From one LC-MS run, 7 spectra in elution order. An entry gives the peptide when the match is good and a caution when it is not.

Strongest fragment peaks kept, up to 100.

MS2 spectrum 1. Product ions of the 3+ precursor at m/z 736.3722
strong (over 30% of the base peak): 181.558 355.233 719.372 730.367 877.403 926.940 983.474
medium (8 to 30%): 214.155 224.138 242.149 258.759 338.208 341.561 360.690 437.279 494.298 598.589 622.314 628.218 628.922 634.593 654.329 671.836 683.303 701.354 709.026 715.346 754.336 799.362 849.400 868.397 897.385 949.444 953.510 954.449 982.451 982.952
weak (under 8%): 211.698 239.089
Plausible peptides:
  QLIVGVNK(cam)M(ox)DSTEPPYSQK - 0.20
  QLIVGVNKM(ox)D(cam)STEPPYSQK - 0.10
  QLIVGVNKM(ox)DSTE(cam)PPYSQK - 0.05
Peaks accounted for (best match):
a2: 214.155
b2-H2O: 224.138
b2: 242.149
b3-NH3: 338.208
b3: 355.233
b4-NH3: 437.279
b5-NH3: 494.298
y5: 622.314
b12-NH3^2: 671.836
y6-H2O: 701.354
y6: 719.372
parent-H2O^3: 730.367
y13^2: 799.362
y15-H2O^2: 868.397
y15^2: 877.403
y16^2: 926.940
y8: 949.444
y17^2: 983.474

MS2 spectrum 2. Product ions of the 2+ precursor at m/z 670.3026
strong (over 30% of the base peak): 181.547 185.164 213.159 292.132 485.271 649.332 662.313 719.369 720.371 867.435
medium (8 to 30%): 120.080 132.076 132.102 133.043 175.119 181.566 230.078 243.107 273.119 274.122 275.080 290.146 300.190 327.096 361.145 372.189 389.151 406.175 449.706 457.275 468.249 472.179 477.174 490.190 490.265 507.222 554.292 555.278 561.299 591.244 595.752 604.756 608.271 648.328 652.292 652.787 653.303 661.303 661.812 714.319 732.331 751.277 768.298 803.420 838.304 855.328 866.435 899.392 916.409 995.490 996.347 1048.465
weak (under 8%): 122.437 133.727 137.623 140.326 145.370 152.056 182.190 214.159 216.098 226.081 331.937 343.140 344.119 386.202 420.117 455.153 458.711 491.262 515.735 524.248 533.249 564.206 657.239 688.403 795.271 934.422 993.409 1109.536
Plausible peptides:
  IVSNASC(cam)TTNC(cam)L - 0.99
Matched intensity: 46% | Cleavages seen: 9 of 11
Peaks accounted for:
y1: 132.102
immonium C(cam): 133.043
a2: 185.164
b2: 213.159
int SNA: 273.119
y2-H2O: 274.122
y2: 292.132
b3: 300.190
int VSNA: 372.189
y3-NH3: 389.151
y3: 406.175
a5: 457.275
b5-NH3: 468.249
int C(cam)TTN: 477.174
b5: 485.271
y4-NH3: 490.190
y4: 507.222
b6-H2O: 554.292
b6-NH3: 555.278
y5-NH3: 591.244
y5: 608.271
parent-H2O^2: 661.303
b7-H2O: 714.319
b7: 732.331
y6-NH3: 751.277
y6: 768.298
y7-NH3: 838.304
y7: 855.328
b9-H2O: 916.409
b9: 934.422
b10: 1048.465

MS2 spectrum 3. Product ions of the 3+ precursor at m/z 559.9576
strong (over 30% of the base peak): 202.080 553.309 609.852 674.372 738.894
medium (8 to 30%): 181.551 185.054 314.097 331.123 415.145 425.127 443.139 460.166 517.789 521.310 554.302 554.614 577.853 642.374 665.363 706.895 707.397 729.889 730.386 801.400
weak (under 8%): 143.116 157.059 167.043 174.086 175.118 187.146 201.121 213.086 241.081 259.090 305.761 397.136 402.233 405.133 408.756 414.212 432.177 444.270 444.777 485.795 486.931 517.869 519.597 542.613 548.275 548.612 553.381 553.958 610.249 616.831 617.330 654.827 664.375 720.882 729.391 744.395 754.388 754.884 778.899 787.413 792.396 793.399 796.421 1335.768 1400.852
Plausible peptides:
  SNEEIAM(ox)ATVTALRR - 0.99
Matched intensity: 74% | Cleavages seen: 8 of 14
Peaks accounted for:
a2: 174.086
y1: 175.118
b2-NH3: 185.054
int TV: 201.121
b2: 202.080
int EE-H2O: 241.081
int EE: 259.090
b3-NH3: 314.097
b3: 331.123
y7^2: 408.756
b4-NH3: 443.139
y8^2: 444.270
b4: 460.166
y9-CH4SO^2: 485.795
y9^2: 517.789
y10-CH4SO^2: 521.310
y10^2: 553.309
parent-H2O^3: 553.958
y11-CH4SO^2: 577.853
y11^2: 609.852
y12-CH4SO^2: 642.374
y12-H2O^2: 665.363
y12^2: 674.372
y13-CH4SO^2: 706.895
y13-CH4SO^2 iso1: 707.397
y13-H2O^2: 729.889
y13-NH3^2: 730.386
y13^2: 738.894
y14-NH3^2: 787.413

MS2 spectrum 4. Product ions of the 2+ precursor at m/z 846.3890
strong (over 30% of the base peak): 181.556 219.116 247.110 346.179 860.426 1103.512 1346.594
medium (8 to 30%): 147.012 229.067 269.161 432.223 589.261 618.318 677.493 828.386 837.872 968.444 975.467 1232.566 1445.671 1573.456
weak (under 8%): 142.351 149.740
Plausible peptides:
  M(ox)VVNEGADGGQSVYHI - 0.99
Matched intensity: 70% | Cleavages seen: 9 of 15
Peaks accounted for:
a2: 219.116
b2: 247.110
y2: 269.161
b3: 346.179
y3: 432.223
b5: 589.261
y5: 618.318
parent-NH3^2: 837.872
y8: 860.426
y9: 975.467
y11: 1103.512
y12: 1232.566
y13: 1346.594
y14: 1445.671

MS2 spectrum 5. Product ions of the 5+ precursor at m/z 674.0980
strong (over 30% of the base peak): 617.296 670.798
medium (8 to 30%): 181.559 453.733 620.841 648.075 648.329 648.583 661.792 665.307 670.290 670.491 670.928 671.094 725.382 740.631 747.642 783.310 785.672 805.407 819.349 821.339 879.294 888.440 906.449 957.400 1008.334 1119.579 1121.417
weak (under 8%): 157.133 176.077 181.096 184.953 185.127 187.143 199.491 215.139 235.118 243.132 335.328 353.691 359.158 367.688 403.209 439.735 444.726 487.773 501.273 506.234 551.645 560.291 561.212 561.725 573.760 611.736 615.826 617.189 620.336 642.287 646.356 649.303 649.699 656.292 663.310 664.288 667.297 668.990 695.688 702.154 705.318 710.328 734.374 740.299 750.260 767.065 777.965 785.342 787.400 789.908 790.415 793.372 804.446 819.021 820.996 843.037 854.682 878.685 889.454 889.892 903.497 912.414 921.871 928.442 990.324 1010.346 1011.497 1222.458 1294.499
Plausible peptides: no confident match

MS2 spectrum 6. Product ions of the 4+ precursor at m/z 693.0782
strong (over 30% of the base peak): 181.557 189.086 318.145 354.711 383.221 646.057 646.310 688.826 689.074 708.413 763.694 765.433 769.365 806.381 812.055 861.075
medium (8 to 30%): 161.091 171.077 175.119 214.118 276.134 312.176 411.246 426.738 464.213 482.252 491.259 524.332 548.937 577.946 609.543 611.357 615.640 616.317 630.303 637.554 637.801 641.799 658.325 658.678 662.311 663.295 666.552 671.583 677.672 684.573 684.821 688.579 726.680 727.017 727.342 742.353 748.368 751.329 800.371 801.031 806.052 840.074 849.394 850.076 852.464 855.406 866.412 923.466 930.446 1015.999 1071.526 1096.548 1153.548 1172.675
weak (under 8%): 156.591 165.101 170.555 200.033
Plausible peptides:
  STFQQM(ox)WISKQEYDESGPSIVHR - 0.95
Matched intensity: 66% | Cleavages seen: 19 of 22
Peaks accounted for:
y2^2: 156.591
a2: 161.091
b2-H2O: 171.077
y1: 175.119
b2: 189.086
int FQ: 276.134
y2: 312.176
b3-H2O: 318.145
y6^2: 354.711
y7^2: 383.221
y3: 411.246
y8^2: 426.738
b4: 464.213
y9-H2O^2: 482.252
y9^2: 491.259
y4: 524.332
y14^3: 548.937
y15^3: 577.946
y5: 611.357
y16^3: 615.640
y11^2: 630.303
y21^4: 646.057
y21^4 iso1: 646.310
y17^3: 677.672
parent-H2O^4: 688.579
parent-NH3^4: 688.826
parent-NH3^4 iso1: 689.074
y6: 708.413
y18^3: 726.680
y18^3 iso1: 727.017
y7: 765.433
y19^3: 769.365
y20^3: 812.055
y8: 852.464
y21^3: 861.075
y15^2: 866.412
y17^2: 1015.999
y10: 1096.548
y19^2: 1153.548

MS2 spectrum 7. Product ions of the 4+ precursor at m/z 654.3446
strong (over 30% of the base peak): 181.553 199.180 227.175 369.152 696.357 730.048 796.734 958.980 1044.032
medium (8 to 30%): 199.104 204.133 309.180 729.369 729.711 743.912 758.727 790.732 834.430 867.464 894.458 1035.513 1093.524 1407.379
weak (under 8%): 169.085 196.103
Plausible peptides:
  ILDSVGIEADDDRLNKVISELN(deam)GK - 0.70
  ILDSVGIEADDDRLN(deam)KVISELNGK - 0.15
Peaks accounted for (best match):
a2: 199.180
y2: 204.133
b2: 227.175
y19^3: 696.357
y13^2: 743.912
y22^3: 796.734
y23^3: 834.430
y16^2: 894.458
y17^2: 958.980
y19-NH3^2: 1035.513
y19^2: 1044.032

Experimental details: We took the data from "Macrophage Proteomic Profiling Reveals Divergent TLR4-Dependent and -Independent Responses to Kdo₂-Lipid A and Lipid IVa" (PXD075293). Organism(s): Mus musculus. Conditions of this sample: strain: immortalized bone-marrow-derived macrophages (iBMDM); material: cells; genotype: AOAH knockout; treatment: Pam3CSK4 priming then transfected Kdo2-lipid A (double stimulation); time: 6 h priming then 24 h transfection. enzyme=trypsin. Setup: LTQ Orbitrap Elite, HCD.